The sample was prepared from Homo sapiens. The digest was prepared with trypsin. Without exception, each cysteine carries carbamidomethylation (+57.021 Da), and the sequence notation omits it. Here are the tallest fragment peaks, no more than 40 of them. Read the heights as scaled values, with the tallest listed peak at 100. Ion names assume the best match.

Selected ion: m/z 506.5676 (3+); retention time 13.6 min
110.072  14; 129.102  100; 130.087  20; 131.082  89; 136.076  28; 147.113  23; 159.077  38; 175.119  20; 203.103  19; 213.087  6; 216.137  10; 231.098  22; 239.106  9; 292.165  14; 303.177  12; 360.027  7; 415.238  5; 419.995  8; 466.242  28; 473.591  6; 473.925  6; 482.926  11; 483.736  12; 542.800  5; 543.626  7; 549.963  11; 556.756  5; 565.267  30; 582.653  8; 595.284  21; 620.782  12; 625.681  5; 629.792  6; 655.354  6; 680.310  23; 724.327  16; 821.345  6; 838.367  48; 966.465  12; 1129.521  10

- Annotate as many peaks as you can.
  131.08 a2, 838.37 y6, 159.08 b2, 565.27 y8^2+, 466.24 y3, 136.08 imm(Y), 680.31 y10^2+, 231.10 int(TE), 595.28 y4, 175.12 y1, 203.10 int(TE-28), 724.33 y5, 292.17 int(YK), 483.74 y7^2+, 303.18 y2, 620.78 y9-18^2+, 966.47 y7, 1129.52 y8, 213.09 int(TE-18), 629.79 y9^2+, 821.35 y6-17, 556.76 y8-17^2+

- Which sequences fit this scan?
  SATEYKNEEYQR [firm]

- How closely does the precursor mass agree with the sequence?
  The calculated value is m/z 506.5671, and the resulting error is +1.0 ppm.